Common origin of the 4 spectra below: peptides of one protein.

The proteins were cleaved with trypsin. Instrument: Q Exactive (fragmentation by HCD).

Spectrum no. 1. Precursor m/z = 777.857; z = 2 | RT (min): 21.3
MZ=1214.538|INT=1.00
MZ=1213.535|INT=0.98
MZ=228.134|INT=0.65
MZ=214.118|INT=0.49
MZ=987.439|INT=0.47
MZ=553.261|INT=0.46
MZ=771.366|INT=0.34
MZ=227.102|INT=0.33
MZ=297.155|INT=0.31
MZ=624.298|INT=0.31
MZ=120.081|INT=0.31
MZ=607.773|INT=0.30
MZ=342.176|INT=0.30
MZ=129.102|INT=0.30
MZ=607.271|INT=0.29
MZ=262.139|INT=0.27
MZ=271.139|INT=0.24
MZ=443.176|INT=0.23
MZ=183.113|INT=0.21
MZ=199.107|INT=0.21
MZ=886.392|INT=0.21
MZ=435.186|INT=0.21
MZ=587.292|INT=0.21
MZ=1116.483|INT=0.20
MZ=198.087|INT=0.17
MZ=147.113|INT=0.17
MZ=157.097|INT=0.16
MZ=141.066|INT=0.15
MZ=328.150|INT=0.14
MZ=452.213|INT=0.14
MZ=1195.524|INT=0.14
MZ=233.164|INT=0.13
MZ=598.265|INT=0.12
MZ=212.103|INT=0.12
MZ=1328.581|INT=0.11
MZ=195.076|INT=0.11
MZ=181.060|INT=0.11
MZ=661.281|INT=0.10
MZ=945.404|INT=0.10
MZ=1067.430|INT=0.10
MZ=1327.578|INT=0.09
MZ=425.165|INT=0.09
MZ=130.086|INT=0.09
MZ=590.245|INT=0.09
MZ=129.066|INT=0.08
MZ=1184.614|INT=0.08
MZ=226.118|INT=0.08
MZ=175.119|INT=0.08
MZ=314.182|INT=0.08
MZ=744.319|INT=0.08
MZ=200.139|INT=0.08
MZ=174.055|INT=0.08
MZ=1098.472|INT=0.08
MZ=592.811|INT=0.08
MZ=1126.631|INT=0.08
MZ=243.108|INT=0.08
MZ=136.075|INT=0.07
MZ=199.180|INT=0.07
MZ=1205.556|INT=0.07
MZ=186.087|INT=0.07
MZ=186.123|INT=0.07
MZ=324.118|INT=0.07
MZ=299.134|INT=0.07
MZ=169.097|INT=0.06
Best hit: AGVNPETDFATW(kyn)DK, 90%
Fragment ions:
y10 iso1	1214.538
y10	1213.535
b3	228.134
VN internal	214.118
y8	987.439
y4	553.261
y6	771.366
PE internal	227.102
y5	624.298
Imm-F	120.081
y10^2+ iso1	607.773
b4	342.176
y1-H2O	129.102
y10^2+	607.271
y2	262.139
GVN internal	271.139
PETD internal	443.176
PE-CO internal	199.107
y7	886.392
y3-NH3	435.186
y9	1116.483
y1	147.113
GV internal	157.097
PET internal	328.150
y3	452.213
y10-H2O	1195.524
y10-H2O^2+	598.265
NP internal	212.103
y11 iso1	1328.581
PETDFA internal	661.281
y11	1327.578
y1-NH3	130.086
PETDF internal	590.245
b2	129.066
a4	314.182
a3	200.139
y9-H2O	1098.472
VN-CO internal	186.123

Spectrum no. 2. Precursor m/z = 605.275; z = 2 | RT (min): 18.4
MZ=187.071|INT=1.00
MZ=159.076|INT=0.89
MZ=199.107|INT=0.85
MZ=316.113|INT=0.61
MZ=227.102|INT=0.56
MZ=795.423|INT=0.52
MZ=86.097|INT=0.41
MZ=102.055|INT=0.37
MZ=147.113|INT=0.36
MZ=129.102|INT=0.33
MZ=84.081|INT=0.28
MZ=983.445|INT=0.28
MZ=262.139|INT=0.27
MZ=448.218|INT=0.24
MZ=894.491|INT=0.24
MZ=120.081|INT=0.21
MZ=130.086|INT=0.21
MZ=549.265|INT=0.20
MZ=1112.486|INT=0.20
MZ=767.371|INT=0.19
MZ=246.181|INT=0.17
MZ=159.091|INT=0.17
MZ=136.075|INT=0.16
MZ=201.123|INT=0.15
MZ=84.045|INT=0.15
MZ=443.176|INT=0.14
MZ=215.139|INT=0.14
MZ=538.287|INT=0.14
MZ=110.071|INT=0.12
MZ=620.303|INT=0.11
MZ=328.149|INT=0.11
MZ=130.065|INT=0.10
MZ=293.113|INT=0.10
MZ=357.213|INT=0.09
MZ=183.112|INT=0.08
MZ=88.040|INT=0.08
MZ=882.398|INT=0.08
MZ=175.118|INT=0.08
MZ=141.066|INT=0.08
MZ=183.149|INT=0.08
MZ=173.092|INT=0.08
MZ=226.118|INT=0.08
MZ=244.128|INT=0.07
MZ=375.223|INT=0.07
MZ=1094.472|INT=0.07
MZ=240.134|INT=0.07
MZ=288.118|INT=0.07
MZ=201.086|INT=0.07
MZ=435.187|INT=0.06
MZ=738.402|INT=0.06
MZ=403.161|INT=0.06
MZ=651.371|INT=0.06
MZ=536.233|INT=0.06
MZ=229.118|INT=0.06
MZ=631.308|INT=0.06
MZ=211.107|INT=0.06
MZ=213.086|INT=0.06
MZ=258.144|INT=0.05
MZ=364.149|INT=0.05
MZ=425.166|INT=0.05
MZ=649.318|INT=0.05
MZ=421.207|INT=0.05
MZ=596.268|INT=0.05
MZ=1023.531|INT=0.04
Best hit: PETDFATWDK, 99%
Fragment ions:
a2	199.107
b2	227.102
Imm-E	102.055
y1	147.113
y1-H2O	129.102
Imm-K-NH3	84.081
y8	983.445
y2	262.139
y3	448.218
Imm-F	120.081
y1-NH3	130.086
y4	549.265
y9	1112.486
y6	767.371
Imm-W	159.091
Imm-E-H2O	84.045
b4	443.176
y5	620.303
b3	328.149
Imm-D	88.040
y7	882.398
y2-H2O	244.128
y9-H2O	1094.472
TDFA internal	435.187
TWD internal	403.161
TDF internal	364.149
b4-H2O	425.166
parent-H2O^2+	596.268

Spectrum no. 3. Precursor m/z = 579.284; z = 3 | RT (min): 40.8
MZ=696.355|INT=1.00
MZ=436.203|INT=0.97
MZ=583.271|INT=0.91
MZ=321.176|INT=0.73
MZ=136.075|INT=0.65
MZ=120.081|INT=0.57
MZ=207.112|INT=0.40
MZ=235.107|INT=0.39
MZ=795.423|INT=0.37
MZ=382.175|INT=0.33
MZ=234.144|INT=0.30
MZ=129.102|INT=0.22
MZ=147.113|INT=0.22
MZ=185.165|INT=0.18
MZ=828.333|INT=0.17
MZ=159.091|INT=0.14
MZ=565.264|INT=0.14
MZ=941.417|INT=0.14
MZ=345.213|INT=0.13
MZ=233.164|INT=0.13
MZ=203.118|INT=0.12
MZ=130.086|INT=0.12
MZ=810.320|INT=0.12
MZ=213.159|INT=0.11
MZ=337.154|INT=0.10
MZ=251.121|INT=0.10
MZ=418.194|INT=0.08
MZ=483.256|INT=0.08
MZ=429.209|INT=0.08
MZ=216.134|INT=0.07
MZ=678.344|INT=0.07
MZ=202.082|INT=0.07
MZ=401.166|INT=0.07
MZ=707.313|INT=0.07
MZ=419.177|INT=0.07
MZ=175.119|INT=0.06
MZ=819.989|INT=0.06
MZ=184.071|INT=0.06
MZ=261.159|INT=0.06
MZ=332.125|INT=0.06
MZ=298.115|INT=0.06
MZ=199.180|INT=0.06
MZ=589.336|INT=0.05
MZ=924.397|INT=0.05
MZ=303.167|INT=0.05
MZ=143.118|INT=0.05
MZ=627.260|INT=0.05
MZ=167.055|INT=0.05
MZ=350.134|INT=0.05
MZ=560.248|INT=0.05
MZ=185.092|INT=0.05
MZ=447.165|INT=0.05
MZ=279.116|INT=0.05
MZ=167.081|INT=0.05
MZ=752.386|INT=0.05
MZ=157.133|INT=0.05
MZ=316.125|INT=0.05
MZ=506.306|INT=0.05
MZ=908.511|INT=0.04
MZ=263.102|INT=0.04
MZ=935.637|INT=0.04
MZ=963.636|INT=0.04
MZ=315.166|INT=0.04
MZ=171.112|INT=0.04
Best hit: YAFMGGSNLVIFN(deam)SSK, 99%
Fragment ions:
y6	696.355
y4	436.203
y5	583.271
y3	321.176
Imm-Y	136.075
Imm-F	120.081
a2	207.112
b2	235.107
y7	795.423
b3	382.175
y2	234.144
y1-H2O	129.102
y1	147.113
LV-CO internal	185.165
b8	828.333
y5-H2O	565.264
b9	941.417
IF-CO internal	233.164
y1-NH3	130.086
b8-H2O	810.320
LV internal	213.159
FM-CO internal	251.121
y4-H2O	418.194
y2-H2O	216.134
y6-H2O	678.344
SN internal	202.082
y4-NH3	419.177
SN-H2O internal	184.071
IF internal	261.159
FN(deam)S-H2O internal	332.125
b9-NH3	924.397
y3-H2O	303.167
b6	627.260
FN(deam)S internal	350.134
FM internal	279.116
GGSN internal	316.125
y8	908.511
FN(deam) internal	263.102
SNL internal	315.166

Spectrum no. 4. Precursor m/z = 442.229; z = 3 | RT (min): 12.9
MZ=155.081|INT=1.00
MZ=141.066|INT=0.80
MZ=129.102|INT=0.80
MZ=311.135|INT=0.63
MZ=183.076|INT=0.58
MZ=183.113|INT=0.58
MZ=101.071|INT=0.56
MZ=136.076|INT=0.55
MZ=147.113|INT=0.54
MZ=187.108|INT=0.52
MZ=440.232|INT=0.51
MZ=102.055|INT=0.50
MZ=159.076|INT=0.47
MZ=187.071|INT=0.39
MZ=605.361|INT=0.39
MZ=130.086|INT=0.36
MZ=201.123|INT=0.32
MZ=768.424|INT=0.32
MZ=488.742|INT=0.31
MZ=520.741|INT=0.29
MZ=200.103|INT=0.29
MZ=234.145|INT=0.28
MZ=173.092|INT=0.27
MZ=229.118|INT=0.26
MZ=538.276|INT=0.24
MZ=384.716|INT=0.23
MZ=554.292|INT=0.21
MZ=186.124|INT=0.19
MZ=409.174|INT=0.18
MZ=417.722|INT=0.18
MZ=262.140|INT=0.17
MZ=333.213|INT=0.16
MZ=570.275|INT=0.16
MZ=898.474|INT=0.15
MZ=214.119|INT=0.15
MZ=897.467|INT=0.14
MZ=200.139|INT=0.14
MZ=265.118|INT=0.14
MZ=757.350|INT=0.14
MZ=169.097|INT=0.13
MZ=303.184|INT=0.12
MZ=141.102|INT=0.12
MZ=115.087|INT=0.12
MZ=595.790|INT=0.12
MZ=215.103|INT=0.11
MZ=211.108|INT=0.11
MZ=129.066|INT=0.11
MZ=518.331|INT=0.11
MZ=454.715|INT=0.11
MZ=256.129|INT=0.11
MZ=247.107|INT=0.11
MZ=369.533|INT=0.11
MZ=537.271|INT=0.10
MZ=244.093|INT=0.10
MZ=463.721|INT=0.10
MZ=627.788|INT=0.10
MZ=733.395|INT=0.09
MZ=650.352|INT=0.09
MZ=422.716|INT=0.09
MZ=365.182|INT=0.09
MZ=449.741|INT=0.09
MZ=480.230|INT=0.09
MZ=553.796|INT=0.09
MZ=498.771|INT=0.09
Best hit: EAQVEYSK(cam)VSK, 90%
Fragment ions:
y1-H2O	129.102
b3-H2O	311.135
b2-H2O	183.076
Imm-Q	101.071
Imm-Y	136.076
y1	147.113
y7-H2O^2+	440.232
a1	102.055
y5	605.361
y1-NH3	130.086
y6	768.424
y2	234.145
a2	173.092
y6^2+	384.716
y9-NH3^2+	554.292
y3	333.213
y7 iso1	898.474
y7	897.467
y5^2+	303.184
y4	518.331
b9-H2O^2+	537.271
y9-H2O^2+	553.796
y8^2+	498.771

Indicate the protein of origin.
Extracellular solute-binding protein family 1 (Cthe_1020, A3DE73, Acetivibrio thermocellus).

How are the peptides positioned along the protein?
AGVNPETDFATWDK (177-190), PETDFATWDK (181-190), YAFMGGSNLVIFNSSK (329-344), EAQVEYSKVSK (360-370).

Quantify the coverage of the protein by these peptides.
9% (41 of 459 residues).